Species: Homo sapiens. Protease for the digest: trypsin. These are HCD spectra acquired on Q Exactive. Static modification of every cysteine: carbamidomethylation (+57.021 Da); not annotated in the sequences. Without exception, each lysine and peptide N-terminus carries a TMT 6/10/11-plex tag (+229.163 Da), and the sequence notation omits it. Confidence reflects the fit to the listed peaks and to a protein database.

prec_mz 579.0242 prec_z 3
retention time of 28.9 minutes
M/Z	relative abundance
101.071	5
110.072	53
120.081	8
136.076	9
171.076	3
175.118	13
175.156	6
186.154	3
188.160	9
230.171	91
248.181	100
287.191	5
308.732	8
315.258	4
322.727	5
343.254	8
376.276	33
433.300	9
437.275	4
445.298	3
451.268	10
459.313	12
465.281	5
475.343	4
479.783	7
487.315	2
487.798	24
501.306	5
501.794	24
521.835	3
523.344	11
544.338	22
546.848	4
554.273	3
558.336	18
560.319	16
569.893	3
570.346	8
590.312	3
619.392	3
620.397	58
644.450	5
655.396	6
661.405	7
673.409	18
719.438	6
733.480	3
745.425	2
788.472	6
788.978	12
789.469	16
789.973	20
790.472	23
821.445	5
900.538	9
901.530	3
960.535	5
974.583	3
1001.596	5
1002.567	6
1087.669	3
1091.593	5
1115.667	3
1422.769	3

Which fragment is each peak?
376.276 y1, 523.344 y2, 620.397 y3, 733.480 y4, 287.191 b1, 644.450 b2, 322.727 b2++, 901.530 b4, 451.268 b4++, 501.794 b5++, 1115.667 b6, 558.336 b6++, 1087.669 a6, 120.081 immonium F, 230.171 cleaved tag

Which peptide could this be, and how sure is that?
GKPCTIPFK
Confidence: almost certain